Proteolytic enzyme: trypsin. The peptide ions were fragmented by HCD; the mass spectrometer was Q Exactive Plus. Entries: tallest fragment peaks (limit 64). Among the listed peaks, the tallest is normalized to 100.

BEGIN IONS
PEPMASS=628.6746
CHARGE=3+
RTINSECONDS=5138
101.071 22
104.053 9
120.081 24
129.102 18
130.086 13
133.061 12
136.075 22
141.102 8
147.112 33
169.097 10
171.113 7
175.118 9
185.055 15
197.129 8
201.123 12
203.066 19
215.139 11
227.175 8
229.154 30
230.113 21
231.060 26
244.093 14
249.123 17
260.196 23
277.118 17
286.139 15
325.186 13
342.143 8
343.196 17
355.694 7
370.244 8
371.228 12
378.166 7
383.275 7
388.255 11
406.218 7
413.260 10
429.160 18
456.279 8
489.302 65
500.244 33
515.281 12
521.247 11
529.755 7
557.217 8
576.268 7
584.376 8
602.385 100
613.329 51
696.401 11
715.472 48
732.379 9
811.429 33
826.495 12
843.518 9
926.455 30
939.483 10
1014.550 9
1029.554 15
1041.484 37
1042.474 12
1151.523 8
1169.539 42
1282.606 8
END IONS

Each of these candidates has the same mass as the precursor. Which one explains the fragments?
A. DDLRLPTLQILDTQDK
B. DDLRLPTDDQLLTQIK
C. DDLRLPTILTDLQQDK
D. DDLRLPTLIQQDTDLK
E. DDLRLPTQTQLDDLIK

B; DDLRLPTDDQLLTQIK. The b and y ions that match come to 7 for A, 16 for B, 7 for C, 8 for D and 9 for E.

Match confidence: near certain, 99%
Fragment ions: {"y1+": 147.11, "y2+": 260.20, "y3+": 388.26, "y4+": 489.30, "y5+": 602.39, "y6+": 715.47, "b2+": 231.06, "b4+": 500.24, "b5+": 613.33, "b6++": 355.69, "b7+": 811.43, "b7++": 406.22, "b8+": 926.46, "b9+": 1041.48, "b9++": 521.25, "b10+": 1169.54, "y1-H2O+": 129.10, "y1-NH3+": 130.09, "y3-H2O+": 370.24, "y3-NH3+": 371.23, "y5-H2O+": 584.38, "y7-NH3+": 826.50, "y7-H2O++": 413.26, "b10-H2O+": 1151.52, "b10-H2O++": 576.27, "a2+": 203.07, "internal LT-H2O": 197.13, "internal LT": 215.14, "internal LL": 227.18, "internal TQ": 230.11, "internal DQ": 244.09, "internal LTQ-H2O": 325.19, "internal LTQ": 343.20, "internal LRL": 383.28, "internal PTDD": 429.16, "internal QLLT": 456.28, "internal PTDDQ": 557.22, "Imm-Q": 101.07}